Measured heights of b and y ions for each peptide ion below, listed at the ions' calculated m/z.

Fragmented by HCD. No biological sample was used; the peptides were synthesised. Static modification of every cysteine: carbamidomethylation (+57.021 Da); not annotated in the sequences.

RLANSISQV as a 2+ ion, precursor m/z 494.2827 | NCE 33
542.305  100% = b5
655.389  66% = b6
742.421  34% = b7
870.479  23% = b8
455.272  15% = b4
118.086  12% = y1
371.714  10% = b7++
246.145  7% = y2
333.177  6% = y3
271.656  6% = b5++
341.230  3% = b3
328.198  2% = b6++
270.192  2% = b2
435.743  1% = b8++

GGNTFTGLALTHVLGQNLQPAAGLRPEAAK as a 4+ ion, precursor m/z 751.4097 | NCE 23
842.810  100% = y25+++
891.833  72% = y26+++
809.127  57% = y24+++
1080.616  33% = y11
925.515  25% = y27+++
810.944  24% = y16++
330.141  23% = b4
540.812  23% = y11++
752.425  15% = y22+++
718.404  14% = y14++
867.487  13% = y17++
790.120  10% = y23+++
147.113  10% = y1
1033.531  8% = b11
661.383  7% = y13++
229.093  7% = b3
691.052  7% = y20+++
962.008  7% = b19++
917.021  7% = y18++
657.369  6% = y19+++
477.209  6% = b5
748.362  6% = b8
932.484  6% = b10
728.746  6% = y21+++
985.550  5% = y19++
784.415  5% = b16++
604.841  5% = y12++
578.257  5% = b6
905.484  4% = b27+++
929.163  4% = b28+++
115.050  4% = b2
1010.534  4% = b20++
258.145  4% = y5++

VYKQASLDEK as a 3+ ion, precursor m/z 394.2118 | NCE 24
541.280  100% = y9++
459.748  48% = y8++
790.394  37% = y7
276.155  34% = y2
662.336  23% = y6
591.298  21% = y5
504.266  16% = y4
391.182  16% = y3
147.113  9% = y1
263.139  5% = b2
677.362  3% = b6
339.184  2% = b6++
519.293  2% = b4
590.330  2% = b5
295.668  1% = b5++
252.637  1% = y4++
296.153  1% = y5++
453.240  1% = b8++
260.150  1% = b4++

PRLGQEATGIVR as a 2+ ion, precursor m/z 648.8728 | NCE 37
175.119  100% = y1
1043.584  86% = y10
930.500  57% = y9
910.474  57% = b9
254.161  49% = b2
616.378  41% = y6
1023.558  36% = b10
681.368  24% = b6
745.420  23% = y7
1122.627  23% = b11
455.741  16% = b9++
600.346  15% = y11++
873.479  12% = y8
545.341  11% = y5
444.293  10% = y4
752.405  10% = b7
274.187  7% = y2
552.325  6% = b5
424.267  6% = b4
512.283  4% = b10++
376.706  4% = b7++
853.453  4% = b8
341.188  3% = b6++
367.245  2% = b3
387.271  2% = y3
561.817  2% = b11++
427.230  1% = b8++

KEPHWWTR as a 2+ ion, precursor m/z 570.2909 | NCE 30
441.722  100% = y6++
882.437  95% = y6
648.325  42% = y4
393.196  39% = y5++
175.119  31% = y1
462.246  16% = y3
1011.480  15% = y7
785.384  14% = y5
258.145  9% = b2
432.711  8% = b6++
276.167  4% = y2
492.257  2% = b4
483.235  2% = b7++
965.463  2% = b7